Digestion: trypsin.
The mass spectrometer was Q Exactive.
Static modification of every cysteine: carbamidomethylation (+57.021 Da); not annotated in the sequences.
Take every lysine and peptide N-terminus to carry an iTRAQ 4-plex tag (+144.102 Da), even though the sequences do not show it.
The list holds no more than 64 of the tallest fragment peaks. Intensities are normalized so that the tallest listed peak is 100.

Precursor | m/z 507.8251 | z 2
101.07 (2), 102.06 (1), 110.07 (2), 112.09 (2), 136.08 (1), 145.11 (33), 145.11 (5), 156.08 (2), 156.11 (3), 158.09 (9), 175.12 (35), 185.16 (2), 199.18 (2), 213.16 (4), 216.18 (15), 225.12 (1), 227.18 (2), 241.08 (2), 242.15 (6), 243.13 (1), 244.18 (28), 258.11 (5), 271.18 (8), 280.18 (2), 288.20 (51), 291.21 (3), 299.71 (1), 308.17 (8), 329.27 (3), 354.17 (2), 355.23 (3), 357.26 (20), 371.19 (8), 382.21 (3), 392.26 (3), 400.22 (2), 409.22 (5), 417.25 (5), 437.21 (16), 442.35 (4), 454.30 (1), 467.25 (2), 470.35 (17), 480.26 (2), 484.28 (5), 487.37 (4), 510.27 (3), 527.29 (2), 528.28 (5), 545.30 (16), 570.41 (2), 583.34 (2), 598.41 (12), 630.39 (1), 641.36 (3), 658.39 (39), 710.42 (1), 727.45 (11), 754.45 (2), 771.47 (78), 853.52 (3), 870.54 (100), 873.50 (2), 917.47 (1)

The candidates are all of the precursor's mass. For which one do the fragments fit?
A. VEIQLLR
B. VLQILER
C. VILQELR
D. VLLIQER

Answer: C, VILQELR. Matches (b and y ions) = 5 for A, 7 for B, 11 for C and 7 for D.

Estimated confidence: 99%
Ion assignments: 101.07 is imm Q | 102.06 is imm E | 112.09 is imm R-NH3 | 145.11 is cleaved tag | 158.09 is y1-NH3 | 175.12 is y1 | 199.18 is IL-CO internal | 216.18 is a1 | 225.12 is EL-H2O internal | 227.18 is IL internal | 242.15 is LQ internal | 243.13 is EL internal | 244.18 is b1 | 258.11 is QE internal | 271.18 is y2-NH3 | 288.20 is y2 | 329.27 is a2 | 355.23 is ILQ internal | 357.26 is b2 | 371.19 is LQE internal | 400.22 is y3-NH3 | 417.25 is y3 | 442.35 is a3 | 470.35 is b3 | 484.28 is ILQE internal | 527.29 is y4-H2O | 528.28 is y4-NH3 | 545.30 is y4 | 570.41 is a4 | 598.41 is b4 | 641.36 is y5-NH3 | 658.39 is y5 | 710.42 is b5-NH3 | 727.45 is b5 | 754.45 is y6-NH3 | 771.47 is y6